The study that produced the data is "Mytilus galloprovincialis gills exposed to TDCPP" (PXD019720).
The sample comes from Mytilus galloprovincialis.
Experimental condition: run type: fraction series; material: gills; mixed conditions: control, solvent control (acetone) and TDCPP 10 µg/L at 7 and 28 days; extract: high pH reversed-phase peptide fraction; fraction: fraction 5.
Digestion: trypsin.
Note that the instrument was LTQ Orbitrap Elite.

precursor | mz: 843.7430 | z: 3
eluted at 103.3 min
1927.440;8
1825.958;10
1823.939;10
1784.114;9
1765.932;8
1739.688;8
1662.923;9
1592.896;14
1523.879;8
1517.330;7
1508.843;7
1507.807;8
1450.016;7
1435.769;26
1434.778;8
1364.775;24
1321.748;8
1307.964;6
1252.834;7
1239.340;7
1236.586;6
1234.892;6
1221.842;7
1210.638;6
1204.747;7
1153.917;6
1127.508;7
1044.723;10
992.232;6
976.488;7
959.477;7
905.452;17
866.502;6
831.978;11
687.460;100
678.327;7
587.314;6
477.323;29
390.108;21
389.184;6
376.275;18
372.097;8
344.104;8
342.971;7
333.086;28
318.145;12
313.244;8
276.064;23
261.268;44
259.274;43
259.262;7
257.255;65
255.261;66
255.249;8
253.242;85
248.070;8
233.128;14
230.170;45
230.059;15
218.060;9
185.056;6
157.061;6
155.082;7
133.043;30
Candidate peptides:
#1 C(+57.02)DGGC(+57.02)GPYANLC(+57.02)C(+57.02)K(+229.16)PITK(+229.16) (99%)
PTMs: carbamidomethylation on C1, carbamidomethylation on C5, carbamidomethylation on C12, carbamidomethylation on C13, a TMT 6/10/11-plex tag on K14 and a TMT 6/10/11-plex tag on K18 | Monoisotopic mass: 2528.2050 Da | Intensity explained: 37% | Bonds covered: 10 of 17 | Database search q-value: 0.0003 | Source protein: Fibrillin 1 (MGAL_10B036187, A0A8B6GUZ8) | Protein's organism: Mytilus galloprovincialis | Observed mass: 2528.207 Da | Stretches of unproven order: C1-D2, C5-Y8, A9-L11, P15-I16
Fragment ions: y1 at 376.28, y2 at 477.32, y4 at 687.46, y5 at 1044.72, y6 at 1204.75, y7 at 1364.78, y10++ at 831.98, b2 at 276.06, b3 at 333.09, b4 at 390.11, b4-H2O at 372.10, a1 at 133.04, a2 at 248.07, internal GPY at 318.15, internal GPYA at 389.18, internal C(+57.02)C(+57.02)K(+229.16) at 678.33, tag ion at 230.17